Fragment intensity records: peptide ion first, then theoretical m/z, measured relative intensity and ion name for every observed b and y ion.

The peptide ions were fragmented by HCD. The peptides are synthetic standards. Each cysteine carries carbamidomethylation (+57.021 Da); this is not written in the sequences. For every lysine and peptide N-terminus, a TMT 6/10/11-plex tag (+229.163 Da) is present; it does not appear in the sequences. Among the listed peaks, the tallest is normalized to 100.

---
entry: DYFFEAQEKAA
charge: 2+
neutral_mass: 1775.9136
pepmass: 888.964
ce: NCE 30
x: [345.20, 508.26, 518.35, 647.39, 655.33, 775.45, 802.40, 808.92, 844.44, 846.49, 931.44, 975.53, 1002.48, 1122.60, 1130.54, 1259.58, 1269.67, 1432.73]
intensity: [100, 56, 52, 23, 48, 21, 27, 73, 56, 40, 33, 18, 13, 19, 10, 11, 10, 9]
label: ["b1", "b2", "y3", "y4", "b3", "y5", "b4", "b9²⁺", "b10²⁺", "y6", "b5", "y7", "b6", "y8", "b7", "b8", "y9", "y10"]

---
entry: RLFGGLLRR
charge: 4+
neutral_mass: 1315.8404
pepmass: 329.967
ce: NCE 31
x: [166.11, 175.12, 193.64, 222.66, 250.18, 279.20, 307.71, 323.72, 331.22, 336.22, 352.23, 380.74, 381.58, 386.27, 409.75, 437.28, 444.30, 466.30, 493.82, 671.43, 703.45, 760.47, 873.55]
intensity: [2, 89, 20, 4, 3, 5, 11, 4, 6, 100, 16, 82, 8, 3, 69, 23, 5, 26, 7, 6, 2, 22, 7]
label: ["y2²⁺", "y1", "b1²⁺", "y3²⁺", "b2²⁺", "y4²⁺", "y5²⁺", "b3²⁺", "y2", "y6²⁺", "b4²⁺", "b5²⁺", "b8³⁺", "b1", "y7²⁺", "b6²⁺", "y3", "y8²⁺", "b7²⁺", "y6", "b4", "b5", "b6"]

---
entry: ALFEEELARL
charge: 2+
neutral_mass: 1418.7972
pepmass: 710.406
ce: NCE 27
x: [132.10, 288.20, 301.21, 359.24, 414.29, 472.32, 561.36, 601.37, 644.86, 690.40, 730.41, 819.45, 859.45, 948.49, 1006.52, 1061.57, 1119.60, 1132.61]
intensity: [5, 4, 60, 13, 49, 53, 21, 44, 100, 42, 38, 33, 11, 48, 21, 14, 23, 9]
label: ["y1", "y2", "b1", "y3", "b2", "y4", "b3", "y5", "b9²⁺", "b4", "y6", "b5", "y7", "b6", "y8", "b7", "y9", "b8"]

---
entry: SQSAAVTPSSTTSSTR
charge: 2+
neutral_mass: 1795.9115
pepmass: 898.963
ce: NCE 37
x: [175.12, 276.17, 317.20, 363.20, 445.26, 450.23, 532.29, 551.28, 603.33, 652.33, 674.37, 739.36, 773.44, 826.39, 874.48, 923.44, 1024.49, 1058.57, 1123.56, 1145.60, 1194.60, 1246.65, 1265.63, 1347.70, 1352.67, 1434.73, 1480.72, 1521.76]
intensity: [32, 6, 43, 6, 42, 9, 44, 8, 63, 6, 100, 7, 84, 5, 83, 73, 47, 6, 33, 5, 35, 4, 24, 2, 32, 2, 15, 1]
label: ["y1", "y2", "b1", "y3", "b2", "y4", "b3", "y5", "b4", "y6", "b5", "y7", "b6", "y8", "b7", "y9", "y10", "b9", "y11", "b10", "y12", "b11", "y13", "b12", "y14", "b13", "y15", "b14"]

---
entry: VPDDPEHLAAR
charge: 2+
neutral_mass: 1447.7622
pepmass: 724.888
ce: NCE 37
x: [175.12, 246.16, 317.19, 329.24, 397.22, 430.28, 510.25, 541.32, 560.77, 566.80, 567.34, 602.31, 637.83, 656.35, 793.43, 882.44, 908.46, 1019.50, 1023.49, 1120.54]
intensity: [10, 2, 3, 43, 1, 2, 8, 11, 3, 3, 15, 3, 1, 32, 100, 9, 12, 1, 2, 35]
label: ["y1", "y2", "y3", "b1", "y7²⁺", "y4", "b7²⁺", "b3", "y10²⁺", "b8²⁺", "y5", "b9²⁺", "b10²⁺", "b4", "y7", "b6", "y8", "b7", "y9", "y10"]

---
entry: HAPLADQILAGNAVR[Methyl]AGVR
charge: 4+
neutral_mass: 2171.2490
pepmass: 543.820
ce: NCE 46
x: [175.12, 184.12, 219.64, 268.16, 324.71, 331.21, 360.22, 367.23, 402.25, 417.74, 438.27, 457.27, 481.77, 492.79, 535.32, 538.31, 549.33, 605.87, 648.40, 669.90, 719.44, 834.47, 962.53]
intensity: [23, 1, 9, 29, 18, 4, 6, 45, 9, 9, 100, 6, 2, 18, 3, 2, 28, 8, 8, 3, 5, 11, 2]
label: ["y1", "b1²⁺", "b2²⁺", "b3²⁺", "b4²⁺", "y3", "b5²⁺", "b1", "y4", "b6²⁺", "b2", "y9²⁺", "b7²⁺", "y10²⁺", "b3", "b8²⁺", "y11²⁺", "y12²⁺", "b4", "y13²⁺", "b5", "b6", "b7"]

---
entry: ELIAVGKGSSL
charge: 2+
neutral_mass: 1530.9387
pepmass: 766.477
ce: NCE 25
x: [359.21, 472.30, 585.38, 613.90, 656.42, 657.41, 700.93, 720.45, 755.49, 777.47, 876.54, 947.57, 1060.66, 1173.74]
intensity: [37, 40, 100, 14, 39, 46, 44, 8, 46, 60, 28, 48, 19, 14]
label: ["b1", "b2", "b3", "b8²⁺", "b4", "b9²⁺", "b10²⁺", "y5", "b5", "y6", "y7", "y8", "y9", "y10"]